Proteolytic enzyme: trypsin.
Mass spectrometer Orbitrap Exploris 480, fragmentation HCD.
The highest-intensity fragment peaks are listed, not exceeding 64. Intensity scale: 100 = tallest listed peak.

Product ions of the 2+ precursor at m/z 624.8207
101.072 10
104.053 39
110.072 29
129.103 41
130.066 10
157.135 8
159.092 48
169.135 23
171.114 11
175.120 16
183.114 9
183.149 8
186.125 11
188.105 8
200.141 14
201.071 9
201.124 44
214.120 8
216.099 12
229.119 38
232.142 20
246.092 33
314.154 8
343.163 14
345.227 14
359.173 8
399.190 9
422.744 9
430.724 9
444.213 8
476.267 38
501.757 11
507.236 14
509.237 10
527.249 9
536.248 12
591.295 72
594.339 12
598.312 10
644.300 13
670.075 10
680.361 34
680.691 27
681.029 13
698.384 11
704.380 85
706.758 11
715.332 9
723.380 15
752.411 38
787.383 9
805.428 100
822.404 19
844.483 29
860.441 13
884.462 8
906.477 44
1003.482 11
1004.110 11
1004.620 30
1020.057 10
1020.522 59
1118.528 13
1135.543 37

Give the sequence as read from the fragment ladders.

The precursor at m/z 624.8207 with charge 2+ has a neutral mass of 1247.627 Da.

The y series goes from the C-terminus, and its starting value is water plus a proton (19.018):
y1 175.120: +156.102 = R
y2 232.142: +57.022 = G
y3 345.227: +113.085 = L/I
y4 476.267: +131.040 = M
y5 591.295: +115.028 = D
y6 704.380: +113.085 = L/I
y7 805.428: +101.048 = T
y8 906.477: +101.049 = T
y9 1020.522: +114.045 = N
y10 1135.543: +115.021 = D
MH+ - last y ion: 113.09 = L/I

Stepping through the b ions from the N-terminus, beginning from a proton (1.007):
b2 229.119: +228.112 = a mass that would fit D + L/I, or E + V, or M + P
b3 343.163: +114.044 = N
b4 444.213: +101.050 = T

Answer: the peptide is LDNTTLDMLGR, with calculated mass 1247.618 Da. Telling L from I takes more than these masses.

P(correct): 99%
Ions assigned: 104.053 = Imm-M | 175.120 = y1 | 188.105 = int. NT-CO | 201.124 = a2 | 216.099 = int. NT | 229.119 = b2 | 232.142 = y2 | 343.163 = b3 | 345.227 = y3 | 444.213 = b4 | 476.267 = y4 | 501.757 = y9-H2O++ | 527.249 = b5-H2O | 591.295 = y5 | 704.380 = y6 | 805.428 = y7 | 906.477 = y8 | 1020.522 = y9 | 1118.528 = y10-NH3 | 1135.543 = y10
Likely co-fragmented peptide: LGTQGLQWPVPTAEHPGTKFLHEGKFSR (5+), giving 171.114 = b2 | 594.339 = y5 | 698.384 = b7 | 723.380 = y6 | 860.441 = y7 | 884.462 = b8